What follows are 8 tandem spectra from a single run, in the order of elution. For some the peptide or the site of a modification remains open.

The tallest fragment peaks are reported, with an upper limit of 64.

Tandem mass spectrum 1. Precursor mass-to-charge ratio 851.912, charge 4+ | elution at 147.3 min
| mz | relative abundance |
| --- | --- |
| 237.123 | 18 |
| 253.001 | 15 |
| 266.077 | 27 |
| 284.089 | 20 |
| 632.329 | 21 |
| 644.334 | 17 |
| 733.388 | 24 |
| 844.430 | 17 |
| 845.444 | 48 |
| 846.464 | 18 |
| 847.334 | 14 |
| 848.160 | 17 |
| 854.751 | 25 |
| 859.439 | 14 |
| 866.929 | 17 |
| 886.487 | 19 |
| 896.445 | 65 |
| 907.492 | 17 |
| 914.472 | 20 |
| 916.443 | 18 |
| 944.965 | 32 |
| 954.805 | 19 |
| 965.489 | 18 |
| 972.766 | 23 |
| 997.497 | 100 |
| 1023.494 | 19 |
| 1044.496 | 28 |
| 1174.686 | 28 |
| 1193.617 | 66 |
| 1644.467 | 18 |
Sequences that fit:
- TKHENSVFTVMEN(deam)TLVGYC(cam)PVTYTTLNER (confidence 0.50)
- TKHEN(deam)SVFTVMENTLVGYC(cam)PVTYTTLNER (confidence 0.20)
- TKHENSVFTVMENTLVGYC(cam)PVTYTTLNER as its M+1 isotope (confidence 0.05)
- other (confidence 0.25)
Assigned peaks under the best match: 997.497 is y8, 1193.617 is y10, 896.445 is y7, 944.965 is b17++, 1044.496 is b9, 733.388 is y6, 632.329 is y5, 916.443 is b16++, 866.929 is b15++

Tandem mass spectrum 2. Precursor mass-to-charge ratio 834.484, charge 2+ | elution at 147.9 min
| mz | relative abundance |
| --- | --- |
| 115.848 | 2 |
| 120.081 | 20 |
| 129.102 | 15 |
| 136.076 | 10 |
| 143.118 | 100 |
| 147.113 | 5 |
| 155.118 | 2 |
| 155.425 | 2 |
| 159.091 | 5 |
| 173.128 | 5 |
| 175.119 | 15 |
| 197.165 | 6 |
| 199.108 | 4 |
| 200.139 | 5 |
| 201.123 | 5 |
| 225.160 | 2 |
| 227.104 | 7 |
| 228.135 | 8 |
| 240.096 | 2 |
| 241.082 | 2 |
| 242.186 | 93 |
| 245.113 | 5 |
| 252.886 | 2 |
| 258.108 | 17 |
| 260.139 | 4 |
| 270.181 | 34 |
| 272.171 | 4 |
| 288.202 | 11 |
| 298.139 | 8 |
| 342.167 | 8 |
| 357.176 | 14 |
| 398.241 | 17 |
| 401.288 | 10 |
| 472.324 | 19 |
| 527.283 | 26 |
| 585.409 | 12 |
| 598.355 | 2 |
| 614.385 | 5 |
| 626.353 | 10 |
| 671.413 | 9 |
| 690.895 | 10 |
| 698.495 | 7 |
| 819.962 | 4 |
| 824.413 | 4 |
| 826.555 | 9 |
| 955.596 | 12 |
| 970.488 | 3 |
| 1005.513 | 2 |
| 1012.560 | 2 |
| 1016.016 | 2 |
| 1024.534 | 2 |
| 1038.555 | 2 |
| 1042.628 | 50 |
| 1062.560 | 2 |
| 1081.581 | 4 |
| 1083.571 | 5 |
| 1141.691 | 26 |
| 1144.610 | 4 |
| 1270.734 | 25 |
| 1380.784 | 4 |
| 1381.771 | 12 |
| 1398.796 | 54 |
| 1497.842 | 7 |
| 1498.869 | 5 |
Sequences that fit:
- (cam)-IVQEVSEQLIALLR (confidence 0.65)
- other (confidence 0.35)
Assigned peaks: 143.118 is a1, 242.186 is a2, 1398.796 is y12, 1042.628 is y9, 270.181 is b2, 1141.691 is y10, 527.283 is b4, 1270.734 is y11, 472.324 is y4, 398.241 is b3, 258.108 is int(QE), 175.119 is y1, 357.176 is int(VQE), 1381.771 is y12-NH3, 955.596 is y8, 585.409 is y5, 288.202 is y2, 690.895 is y12-H2O++, 626.353 is b5, 401.288 is y3, 826.555 is y7, 228.135 is int(VQ), 698.495 is y6, 1083.571 is b9, 200.139 is int(VQ-CO), 1380.784 is b12, 824.413 is b7-H2O, 970.488 is b8, 598.355 is a5, 240.096 is int(QE-H2O)

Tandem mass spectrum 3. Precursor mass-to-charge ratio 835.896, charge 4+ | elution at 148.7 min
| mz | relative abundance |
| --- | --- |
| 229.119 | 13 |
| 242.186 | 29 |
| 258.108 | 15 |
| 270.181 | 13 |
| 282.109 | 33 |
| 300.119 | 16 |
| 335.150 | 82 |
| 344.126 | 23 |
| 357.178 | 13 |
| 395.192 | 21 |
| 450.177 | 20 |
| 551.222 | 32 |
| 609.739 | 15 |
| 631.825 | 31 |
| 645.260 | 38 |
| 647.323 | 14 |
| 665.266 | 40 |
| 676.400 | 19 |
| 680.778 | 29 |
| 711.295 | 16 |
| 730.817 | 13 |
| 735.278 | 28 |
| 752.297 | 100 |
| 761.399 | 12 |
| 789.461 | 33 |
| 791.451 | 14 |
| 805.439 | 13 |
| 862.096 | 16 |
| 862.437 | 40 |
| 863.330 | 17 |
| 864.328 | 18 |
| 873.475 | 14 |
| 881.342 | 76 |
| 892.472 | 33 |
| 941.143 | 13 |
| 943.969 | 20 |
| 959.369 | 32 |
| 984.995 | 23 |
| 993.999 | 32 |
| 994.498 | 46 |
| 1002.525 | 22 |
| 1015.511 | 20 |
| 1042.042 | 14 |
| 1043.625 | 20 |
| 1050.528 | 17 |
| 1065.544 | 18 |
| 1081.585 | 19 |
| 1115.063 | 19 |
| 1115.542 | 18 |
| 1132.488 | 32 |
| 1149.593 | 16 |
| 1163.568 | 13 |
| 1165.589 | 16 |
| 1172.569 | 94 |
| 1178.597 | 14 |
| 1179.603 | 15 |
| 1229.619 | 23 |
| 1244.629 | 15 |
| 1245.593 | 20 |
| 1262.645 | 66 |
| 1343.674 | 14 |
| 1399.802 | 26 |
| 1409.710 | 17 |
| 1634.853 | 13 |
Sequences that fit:
- KPVNSFSLEFLEEIHDTLEDLESNTDC(cam)R as its M+3 isotope (confidence 0.90)
Molecular formula: C143H221N37O53S
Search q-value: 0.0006
Assigned peaks: 752.297 is y6, 1172.569 is b20++, 335.150 is y2, 881.342 is y7, 994.498 is b17++ isotope, 665.266 is y5, 551.222 is y4, 993.999 is b17++, 735.278 is y6-NH3, 984.995 is b17-H2O++, 1002.525 is b9, 450.177 is y3, 1115.063 is b19++, 864.328 is y7-H2O isotope, 863.330 is y7-H2O, 1050.528 is b18++, 1149.593 is b10, 873.475 is b8, 229.119 is int(DL), 1163.568 is b20-H2O++

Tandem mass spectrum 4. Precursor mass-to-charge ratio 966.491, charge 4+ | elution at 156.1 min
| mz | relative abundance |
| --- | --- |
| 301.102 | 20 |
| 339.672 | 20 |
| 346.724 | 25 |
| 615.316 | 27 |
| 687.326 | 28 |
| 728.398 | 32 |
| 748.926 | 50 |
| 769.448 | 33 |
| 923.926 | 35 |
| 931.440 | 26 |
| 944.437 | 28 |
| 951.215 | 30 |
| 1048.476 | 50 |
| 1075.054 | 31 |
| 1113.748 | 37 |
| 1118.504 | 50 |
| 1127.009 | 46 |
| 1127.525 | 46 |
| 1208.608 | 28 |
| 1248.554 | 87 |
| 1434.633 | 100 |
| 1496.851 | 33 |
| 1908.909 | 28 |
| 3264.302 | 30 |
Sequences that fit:
- LMLQEIKPSTIIEIGTFTGGNALWMADLMMNHGTK as its M+1 isotope (confidence 0.90)
Molecular formula: C171H277N43O50S4
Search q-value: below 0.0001
Protein's organism: Nematostella vectensis
Assigned peaks: 1434.633 is y12, 1248.554 is y11, 748.926 is b13++, 1118.504 is y21-NH3++, 1127.009 is y21++, 923.926 is y17++, 1496.851 is b13, 728.398 is b6, 687.326 is y6, 615.316 is b5, 931.440 is y8

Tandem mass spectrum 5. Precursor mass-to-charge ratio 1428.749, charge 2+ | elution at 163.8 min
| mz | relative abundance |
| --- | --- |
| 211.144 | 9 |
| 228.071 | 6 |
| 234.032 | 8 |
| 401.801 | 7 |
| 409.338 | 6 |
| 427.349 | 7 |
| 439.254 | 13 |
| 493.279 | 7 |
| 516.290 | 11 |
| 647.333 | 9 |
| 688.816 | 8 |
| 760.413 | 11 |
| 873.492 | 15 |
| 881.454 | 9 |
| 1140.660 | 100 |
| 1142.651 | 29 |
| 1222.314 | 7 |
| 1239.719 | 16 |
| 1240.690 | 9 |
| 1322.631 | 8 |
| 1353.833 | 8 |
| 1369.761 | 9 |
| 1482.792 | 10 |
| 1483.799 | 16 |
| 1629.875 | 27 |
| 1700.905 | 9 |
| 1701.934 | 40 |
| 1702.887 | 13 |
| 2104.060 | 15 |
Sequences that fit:
- EALEPLVEC(cam)IAFNEVPAVLLMQNVR as its M+2 isotope (confidence 0.90)
Molecular formula: C127H208N32O38S2
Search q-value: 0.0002
Protein's organism: Nematostella vectensis
Assigned peaks: 1140.660 is y10, 1629.875 is y14, 1483.799 is y13 isotope, 1239.719 is y11, 873.492 is y7, 439.254 is int(EPLV), 760.413 is y6, 516.290 is y4, 1482.792 is y13, 881.454 is b8, 647.333 is y5, 211.144 is int(PL), 1700.905 is y15

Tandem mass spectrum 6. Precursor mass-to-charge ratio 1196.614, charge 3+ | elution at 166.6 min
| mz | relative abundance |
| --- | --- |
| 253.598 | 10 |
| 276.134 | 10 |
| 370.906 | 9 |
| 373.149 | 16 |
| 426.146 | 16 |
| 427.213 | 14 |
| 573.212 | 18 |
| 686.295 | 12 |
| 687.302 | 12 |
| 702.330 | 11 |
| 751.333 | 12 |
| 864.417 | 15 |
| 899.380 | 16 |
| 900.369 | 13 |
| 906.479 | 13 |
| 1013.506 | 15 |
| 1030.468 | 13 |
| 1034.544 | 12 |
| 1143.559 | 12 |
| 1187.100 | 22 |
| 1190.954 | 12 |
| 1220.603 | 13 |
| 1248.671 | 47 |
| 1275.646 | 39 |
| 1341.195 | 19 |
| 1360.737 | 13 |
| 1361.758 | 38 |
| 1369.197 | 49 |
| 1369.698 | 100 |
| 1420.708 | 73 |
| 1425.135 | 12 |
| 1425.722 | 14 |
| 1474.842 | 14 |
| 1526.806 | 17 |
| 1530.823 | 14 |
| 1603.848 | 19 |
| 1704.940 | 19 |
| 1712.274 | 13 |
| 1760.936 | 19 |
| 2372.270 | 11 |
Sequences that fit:
- QFNFSLIGIQGQDIHEGVQNLTLGLIWQMMR as its M+1 isotope (confidence 0.85)
- other (confidence 0.15)
Molecular formula: C161H252N44O45S2
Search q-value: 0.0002
Protein's organism: Nematostella vectensis
Assigned peaks: 1369.698 is y24++ isotope, 1369.197 is y24++, 1248.671 is y10, 1275.646 is y22-NH3++, 1361.758 is y11, 1603.848 is y13, 373.149 is b3-NH3, 864.417 is y6, 1013.506 is y17++, 1425.722 is y25++, 1220.603 is b22++, 751.333 is y5, 1034.544 is y8, 276.134 is b2

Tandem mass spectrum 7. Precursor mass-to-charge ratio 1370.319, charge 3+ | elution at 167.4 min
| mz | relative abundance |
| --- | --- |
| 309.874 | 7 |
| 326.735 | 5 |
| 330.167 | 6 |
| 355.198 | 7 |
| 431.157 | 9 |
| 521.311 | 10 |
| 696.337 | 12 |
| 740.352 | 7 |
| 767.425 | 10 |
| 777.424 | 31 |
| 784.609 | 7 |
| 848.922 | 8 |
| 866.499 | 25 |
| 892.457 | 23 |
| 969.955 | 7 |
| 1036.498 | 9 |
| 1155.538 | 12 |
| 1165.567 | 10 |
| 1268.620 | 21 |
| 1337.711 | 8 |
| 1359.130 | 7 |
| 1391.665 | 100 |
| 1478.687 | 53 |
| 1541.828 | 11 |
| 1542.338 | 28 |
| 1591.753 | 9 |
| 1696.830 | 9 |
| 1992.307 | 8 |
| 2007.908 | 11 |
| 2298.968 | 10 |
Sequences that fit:
- EWDAPEKADILVSELLGSFGDN(deam)ELSPEC(cam)LDGAQNFLK as its M+1 isotope (confidence 0.75)
- EWDAPEKADILVSELLGSFGDNELSPEC(cam)LDGAQNFLK as its M+2 isotope (confidence 0.15)
Protein's organism: Nematostella vectensis
Assigned peaks under the best match: 1391.665 is y12, 1478.687 is y13, 777.424 is y7, 892.457 is y8, 1268.620 is b11, 1155.538 is b10, 696.337 is y12++, 2007.908 is y18, 1165.567 is y10, 521.311 is y4, 1591.753 is y14, 431.157 is b3, 1696.830 is b15, 848.922 is b15++, 355.198 is int(PEK), 1359.130 is b25++, 330.167 is int(SEL)

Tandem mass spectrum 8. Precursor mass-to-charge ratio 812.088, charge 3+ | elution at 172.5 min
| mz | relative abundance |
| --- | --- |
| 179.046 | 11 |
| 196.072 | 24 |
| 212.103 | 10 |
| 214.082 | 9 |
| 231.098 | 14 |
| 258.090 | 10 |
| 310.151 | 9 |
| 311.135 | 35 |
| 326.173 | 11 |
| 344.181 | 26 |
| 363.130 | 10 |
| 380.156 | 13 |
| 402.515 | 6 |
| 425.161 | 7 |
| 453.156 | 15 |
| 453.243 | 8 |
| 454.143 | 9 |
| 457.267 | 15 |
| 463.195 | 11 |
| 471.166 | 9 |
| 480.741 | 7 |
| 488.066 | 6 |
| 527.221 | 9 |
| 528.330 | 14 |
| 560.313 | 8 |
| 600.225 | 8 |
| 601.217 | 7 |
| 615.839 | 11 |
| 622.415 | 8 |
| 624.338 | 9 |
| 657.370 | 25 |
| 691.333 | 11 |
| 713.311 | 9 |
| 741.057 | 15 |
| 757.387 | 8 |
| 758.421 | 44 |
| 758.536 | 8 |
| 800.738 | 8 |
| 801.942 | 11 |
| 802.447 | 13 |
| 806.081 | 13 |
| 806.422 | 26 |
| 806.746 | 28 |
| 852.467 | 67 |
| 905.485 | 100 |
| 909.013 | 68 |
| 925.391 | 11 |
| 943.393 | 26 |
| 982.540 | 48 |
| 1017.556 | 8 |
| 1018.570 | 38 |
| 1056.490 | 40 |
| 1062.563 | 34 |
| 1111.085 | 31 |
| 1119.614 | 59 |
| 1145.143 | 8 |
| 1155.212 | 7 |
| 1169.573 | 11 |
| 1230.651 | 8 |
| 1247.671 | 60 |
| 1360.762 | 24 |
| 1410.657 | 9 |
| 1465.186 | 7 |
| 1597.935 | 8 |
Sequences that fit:
- (fo)-QGPC(cam)FLTELIQTIFTEQRPK (confidence 0.70)
- other (confidence 0.30)
Assigned peaks: 905.485 is y7, 909.013 is y15++, 852.467 is y14++, 1247.671 is y10, 1119.614 is y9, 982.540 is y16++, 758.421 is y6, 1056.490 is b9-H2O, 1018.570 is y8, 311.135 is b3, 1062.563 is y17++, 1111.085 is y18++, 943.393 is b8-H2O, 806.422 is precursor-NH3+++, 344.181 is int(LTE), 657.370 is y5, 196.072 is b2-H2O, 1360.762 is y11, 453.156 is b4-H2O, 741.057 is y18+++, 457.267 is int(LTEL), 231.098 is int(TE), 528.330 is y4, 802.447 is y13++ isotope, 806.081 is precursor-H2O+++, 801.942 is y13++, 326.173 is int(LTE-H2O), 1169.573 is b10-H2O, 258.090 is int(PC(cam)), 471.166 is b4, 214.082 is b2, 624.338 is y10++, 713.311 is b6-H2O, 454.143 is b4-NH3, 560.313 is y9++, 1230.651 is y10-NH3, 453.243 is y7++, 600.225 is b5-H2O, 601.217 is b5-NH3

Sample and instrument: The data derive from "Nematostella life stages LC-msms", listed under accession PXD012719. The origin of the sample is Nematostella vectensis. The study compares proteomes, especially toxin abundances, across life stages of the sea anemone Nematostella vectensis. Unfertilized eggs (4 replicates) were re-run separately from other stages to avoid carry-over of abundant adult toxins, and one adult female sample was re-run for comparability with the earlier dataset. The protein sample was treated with trypsin for digestion. The spectra come from Q Exactive, and fragmentation was by HCD.